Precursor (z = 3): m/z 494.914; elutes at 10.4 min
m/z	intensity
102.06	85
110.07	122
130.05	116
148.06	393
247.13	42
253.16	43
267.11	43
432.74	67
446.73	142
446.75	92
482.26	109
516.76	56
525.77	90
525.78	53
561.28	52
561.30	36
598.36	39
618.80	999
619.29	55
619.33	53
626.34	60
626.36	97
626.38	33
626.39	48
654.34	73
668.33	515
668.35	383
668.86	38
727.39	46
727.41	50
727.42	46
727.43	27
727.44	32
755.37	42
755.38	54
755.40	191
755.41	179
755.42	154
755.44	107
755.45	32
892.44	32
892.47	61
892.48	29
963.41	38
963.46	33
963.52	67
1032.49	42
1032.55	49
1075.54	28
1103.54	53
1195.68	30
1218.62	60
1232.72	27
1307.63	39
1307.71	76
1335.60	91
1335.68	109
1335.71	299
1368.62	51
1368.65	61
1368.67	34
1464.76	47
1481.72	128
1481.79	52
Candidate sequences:
- IRNIEEHASADVE [near certain, 99%]
Chemical formula: C61H99N19O24
Matched intensity: 56%
Cleavages seen: 8 of 12
From protein: Ras-related protein Rab-8A (RAB8A, P61006)
Location: 103-115
Neutral mass: 1481.720 Da
Interpreted peaks:
- 102.06: imm. E
- 110.07: imm. H
- 130.05: y1-H2O
- 148.06: y1
- 247.13: y2
- 253.16: b2-NH3
- 267.11: EH internal
- 446.73: b7++
- 482.26: b8++
- 516.76: b9-H2O++
- 525.77: b9++
- 561.28: b10++
- 598.36: a5
- 618.80: b11++
- 626.36: b5
- 668.33: b12++
- 727.41: a6
- 755.41: b6
- 892.47: b7
- 963.52: b8
- 1032.55: b9-H2O
- 1103.54: b10-H2O
- 1218.62: b11-H2O
- 1335.68: b12

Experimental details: Source species: Homo sapiens. Sample conditions: run type: fraction series; strain: IHW09031; material: HLA-homozygous B lymphoblastoid cells; medium: RPMI with 15% fetal bovine serum and sodium pyruvate; extract: HLA-DQ-bound peptides (SPVL3 antibody affinity eluate); fraction: RP-HPLC fraction 16. Enzyme field: none; sample not digested. Mass spectrometer used: TripleTOF 5600.